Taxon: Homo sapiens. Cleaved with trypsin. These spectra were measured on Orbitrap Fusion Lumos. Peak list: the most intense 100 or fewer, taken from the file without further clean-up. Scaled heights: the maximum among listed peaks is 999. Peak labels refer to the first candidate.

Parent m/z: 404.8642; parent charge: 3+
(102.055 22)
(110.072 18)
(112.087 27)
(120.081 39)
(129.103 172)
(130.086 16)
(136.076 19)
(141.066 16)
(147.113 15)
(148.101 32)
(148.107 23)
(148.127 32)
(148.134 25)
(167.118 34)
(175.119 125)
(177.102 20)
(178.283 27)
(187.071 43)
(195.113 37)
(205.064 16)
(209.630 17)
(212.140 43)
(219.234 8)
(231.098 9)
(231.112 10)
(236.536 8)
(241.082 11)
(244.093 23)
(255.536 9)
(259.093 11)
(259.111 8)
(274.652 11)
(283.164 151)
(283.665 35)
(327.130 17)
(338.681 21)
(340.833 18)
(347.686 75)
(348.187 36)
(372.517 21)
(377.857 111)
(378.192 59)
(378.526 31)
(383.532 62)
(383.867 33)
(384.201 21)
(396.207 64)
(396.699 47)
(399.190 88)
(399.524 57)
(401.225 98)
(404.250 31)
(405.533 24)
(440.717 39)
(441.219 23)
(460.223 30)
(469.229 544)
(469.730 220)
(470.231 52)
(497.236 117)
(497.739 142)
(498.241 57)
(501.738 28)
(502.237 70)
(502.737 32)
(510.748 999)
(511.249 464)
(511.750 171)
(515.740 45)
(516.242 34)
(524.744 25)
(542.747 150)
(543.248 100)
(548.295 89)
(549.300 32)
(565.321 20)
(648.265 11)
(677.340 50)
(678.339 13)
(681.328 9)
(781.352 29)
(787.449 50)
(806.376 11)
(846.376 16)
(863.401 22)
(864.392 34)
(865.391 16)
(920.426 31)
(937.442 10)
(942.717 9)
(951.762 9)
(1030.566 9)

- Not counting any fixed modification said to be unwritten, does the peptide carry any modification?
  Yes, specifically oxidation on M2.

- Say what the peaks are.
  y1: 175.119
y3++: 209.630
y4: 565.321
y4++: 283.164
y5++: 347.686
y7++: 440.717
y8: 937.442
y8++: 469.229
y9++: 542.747
b6: 648.265
y3-NH3: 401.225
y4-NH3: 548.295
y4-NH3++: 274.652
y5-NH3: 677.340
y5-H2O++: 338.681
y6-NH3: 806.376
y7-NH3: 863.401
y8-NH3: 920.426
y8-H2O++: 460.223
y9-CH4SO++: 510.748
b2-CH4SO: 212.140
b2-NH3: 259.111
precursor-CH4SO+++: 383.532
precursor-NH3+++: 399.190
GGE internal: 244.093
immonium E: 102.055
immonium R-NH3: 112.087
immonium F: 120.081
y4++ iso1: 283.665
y5++ iso1: 348.187
precursor-CH4SO+++ iso1: 383.867
precursor-CH4SO+++ iso2: 384.201
precursor-NH3+++ iso1: 399.524
y7++ iso1: 441.219
y8++ iso1: 469.730
y8++ iso2: 470.231
y9-CH4SO++ iso1: 511.249
y9-CH4SO++ iso2: 511.750
y9++ iso1: 543.248
y4-NH3 iso1: 549.300
y5-NH3 iso1: 678.339

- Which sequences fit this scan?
  * KM(ox)GGEEFSRR 99%

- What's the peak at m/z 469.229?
  The m/z 469.229 peak is y8++, meaning the last 8 residues (GGEEFSRR), charge 2+.

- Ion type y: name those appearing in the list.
  y1, y3, y4, y5, y7, y8 and y9.

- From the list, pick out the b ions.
  b6.